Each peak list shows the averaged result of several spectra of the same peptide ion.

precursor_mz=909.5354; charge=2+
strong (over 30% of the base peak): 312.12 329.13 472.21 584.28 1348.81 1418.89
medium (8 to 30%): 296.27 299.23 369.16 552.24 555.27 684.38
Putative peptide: AAQEAIVIPPWVALAIR
Probability correct: 35%
Alternatives: AAQEAIVLPPWVALAIR (confidence 25%)
Assignments (first sequence): {"472.21": "y4", "584.28": "b6", "1418.89": "y13"}

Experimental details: Material from Zea mays was analysed. MS/MS fragmentation: HCD. Fragment tolerance: 0.5 m/z.